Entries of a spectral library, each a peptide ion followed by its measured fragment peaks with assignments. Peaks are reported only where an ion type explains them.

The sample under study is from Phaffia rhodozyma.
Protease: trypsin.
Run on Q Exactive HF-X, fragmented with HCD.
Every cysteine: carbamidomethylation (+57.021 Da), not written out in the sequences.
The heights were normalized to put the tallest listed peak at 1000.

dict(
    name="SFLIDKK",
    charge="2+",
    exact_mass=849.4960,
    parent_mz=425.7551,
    peaks={120.081: (303, "imm(F)"), 129.102: (705, "y1-H2O"), 130.086: (266, "y1-NH3"), 147.113: (397, "y1"), 207.113: (1000, "a2"), 235.107: (328, "b2"), 275.208: (210, "y2"), 373.208: (461, "y3-NH3"), 443.269: (105, "b4-H2O"), 486.297: (67, "y4-NH3"), 503.319: (177, "y4"), 599.375: (116, "y5-NH3"), 616.402: (432, "y5")}
)
Posterior probability: 0.98